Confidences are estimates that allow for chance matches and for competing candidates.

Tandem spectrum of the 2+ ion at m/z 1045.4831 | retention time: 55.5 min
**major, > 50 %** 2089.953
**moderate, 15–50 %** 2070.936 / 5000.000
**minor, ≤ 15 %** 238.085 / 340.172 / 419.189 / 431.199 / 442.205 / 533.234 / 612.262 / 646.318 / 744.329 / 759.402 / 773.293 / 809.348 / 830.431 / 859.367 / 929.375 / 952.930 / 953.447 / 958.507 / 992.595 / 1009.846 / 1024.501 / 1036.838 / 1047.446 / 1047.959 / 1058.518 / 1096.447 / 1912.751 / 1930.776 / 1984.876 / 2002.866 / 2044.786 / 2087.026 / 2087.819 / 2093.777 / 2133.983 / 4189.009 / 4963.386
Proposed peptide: NAQQTSNDSWQAIINEDR [99%]
Modified residues: none; Chemical formula: C85H132N28O34; Calculated monoisotopic mass: 2088.9461 Da; Intensity explained: 51%
Fragment assignments:
2089.953,p
646.318,y5
533.234,y4
759.402,y6
830.431,y7
958.507,y8
859.367,b8
442.205,b4
744.329,b7
929.375,b9-NH3
419.189,y3
952.930,y16++

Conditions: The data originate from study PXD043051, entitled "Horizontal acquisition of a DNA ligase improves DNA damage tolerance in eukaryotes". In terms of species, the sample is from Adineta vaga. Sample conditions: material: whole animal soluble protein extract. Proteolysis: trypsin. These spectra were measured on timsTOF Pro.